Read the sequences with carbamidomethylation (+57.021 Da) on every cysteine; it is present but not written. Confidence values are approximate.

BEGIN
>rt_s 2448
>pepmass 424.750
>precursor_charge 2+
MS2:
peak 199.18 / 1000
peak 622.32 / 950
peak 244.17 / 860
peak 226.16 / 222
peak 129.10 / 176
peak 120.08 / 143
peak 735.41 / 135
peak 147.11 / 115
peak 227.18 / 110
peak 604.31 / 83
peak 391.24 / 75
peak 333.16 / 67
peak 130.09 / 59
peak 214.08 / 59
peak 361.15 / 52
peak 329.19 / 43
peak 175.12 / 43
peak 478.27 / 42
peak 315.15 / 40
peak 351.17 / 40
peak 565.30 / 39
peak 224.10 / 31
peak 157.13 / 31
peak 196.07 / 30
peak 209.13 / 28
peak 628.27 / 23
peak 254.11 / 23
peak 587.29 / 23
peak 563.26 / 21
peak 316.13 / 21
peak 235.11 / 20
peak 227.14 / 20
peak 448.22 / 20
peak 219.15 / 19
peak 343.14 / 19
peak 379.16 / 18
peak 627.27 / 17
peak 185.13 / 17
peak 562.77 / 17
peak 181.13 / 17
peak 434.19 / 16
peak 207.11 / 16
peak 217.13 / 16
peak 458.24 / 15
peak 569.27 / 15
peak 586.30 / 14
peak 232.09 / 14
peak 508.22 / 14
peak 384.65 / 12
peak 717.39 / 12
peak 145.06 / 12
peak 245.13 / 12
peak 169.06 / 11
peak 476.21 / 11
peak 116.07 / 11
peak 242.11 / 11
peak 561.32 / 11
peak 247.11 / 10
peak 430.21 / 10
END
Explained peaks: [(120.08, "Imm-F"), (129.10, "y(1)-H2O"), (130.09, "y(1)-NH3"), (145.06, "GS internal"), (147.11, "y(1)"), (199.18, "a(2)"), (207.11, "SF-CO internal"), (214.08, "GSS-H2O internal"), (217.13, "FP-CO internal"), (226.16, "y(2)-H2O"), (227.14, "y(2)-NH3"), (227.18, "b(2)"), (232.09, "GSS internal"), (235.11, "SF internal"), (244.17, "y(2)"), (245.13, "FP internal"), (379.16, "GSSF internal"), (391.24, "y(3)"), (478.27, "y(4)"), (565.30, "y(5)"), (604.31, "y(6)-H2O"), (622.32, "y(6)"), (717.39, "y(7)-H2O"), (735.41, "y(7)")]
First choice: LIGSSFPK (prob. 0.99)
Modified residues: none | Share of listed intensity explained: 84% | Bond coverage: 7 of 7 | Species: Homo sapiens | Observed mass: 847.485 Da

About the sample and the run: The analysed material came from Homo sapiens. Peptides were fragmented with HCD.